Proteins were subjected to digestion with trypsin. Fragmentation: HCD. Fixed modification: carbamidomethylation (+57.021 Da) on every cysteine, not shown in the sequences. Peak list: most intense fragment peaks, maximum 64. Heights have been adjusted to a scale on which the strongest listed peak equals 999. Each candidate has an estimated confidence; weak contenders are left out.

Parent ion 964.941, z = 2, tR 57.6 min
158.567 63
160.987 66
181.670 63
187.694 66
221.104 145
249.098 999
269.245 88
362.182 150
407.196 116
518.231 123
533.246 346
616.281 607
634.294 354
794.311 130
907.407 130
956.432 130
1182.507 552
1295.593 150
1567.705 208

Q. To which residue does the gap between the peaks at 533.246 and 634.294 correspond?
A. The gap amounts to 101.048; the matching residue is threonine (T) at residue mass 101.048.

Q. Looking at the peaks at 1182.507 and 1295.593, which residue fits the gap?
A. The distance between the peaks is 113.086, which fits the residue mass of leucine or isoleucine (L/I), 113.084.

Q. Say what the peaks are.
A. 407.196: y3 | 907.407: y7 | 1182.507: y10 | 1295.593: y11 | 1567.705: y14 | 249.098: b2 | 362.182: b3 | 533.246: b5 | 634.294: b6 | 518.231: y4-H2O | 616.281: b6-H2O | 221.104: a2 | 956.432: parent-NH3^2

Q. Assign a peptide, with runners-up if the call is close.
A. (-17.03)-QHIGNTLGSMIEEEMEK
Confidence in the match: 99%

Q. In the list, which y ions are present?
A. y3, y7, y10, y11 and y14.

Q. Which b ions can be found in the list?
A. b2, b3, b5 and b6.

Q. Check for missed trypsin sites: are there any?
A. No missed cleavages.

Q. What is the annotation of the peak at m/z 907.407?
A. Assignment for m/z 907.407: y7, i.e. the last 7 residues (IEEEMEK), charge 1+.